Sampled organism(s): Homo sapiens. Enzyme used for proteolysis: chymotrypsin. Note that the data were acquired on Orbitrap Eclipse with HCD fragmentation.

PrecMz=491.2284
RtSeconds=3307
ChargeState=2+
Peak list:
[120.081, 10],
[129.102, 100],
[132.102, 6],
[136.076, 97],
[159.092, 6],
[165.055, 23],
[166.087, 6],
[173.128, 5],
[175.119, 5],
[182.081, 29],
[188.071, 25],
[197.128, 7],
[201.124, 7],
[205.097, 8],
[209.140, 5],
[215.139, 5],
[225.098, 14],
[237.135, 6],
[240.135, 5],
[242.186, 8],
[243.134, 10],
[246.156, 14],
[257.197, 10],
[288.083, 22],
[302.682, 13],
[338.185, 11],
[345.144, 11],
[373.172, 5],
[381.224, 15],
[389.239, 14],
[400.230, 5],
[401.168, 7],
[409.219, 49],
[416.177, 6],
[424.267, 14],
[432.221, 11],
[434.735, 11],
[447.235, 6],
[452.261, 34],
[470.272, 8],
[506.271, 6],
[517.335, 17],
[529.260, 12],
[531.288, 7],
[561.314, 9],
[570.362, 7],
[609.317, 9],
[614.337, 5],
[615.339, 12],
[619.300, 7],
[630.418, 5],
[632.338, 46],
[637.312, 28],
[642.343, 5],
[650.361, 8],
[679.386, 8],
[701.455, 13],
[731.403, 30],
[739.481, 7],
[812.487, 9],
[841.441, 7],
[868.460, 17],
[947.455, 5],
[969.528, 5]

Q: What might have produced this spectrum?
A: HSLAPMYY [0.99]

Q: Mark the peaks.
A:
136.08: Imm-Y
182.08: y1
225.10: b2
338.19: b3
345.14: y2
381.22: a4
409.22: b4
506.27: b5
609.32: a6
619.30: b6-H2O
637.31: b6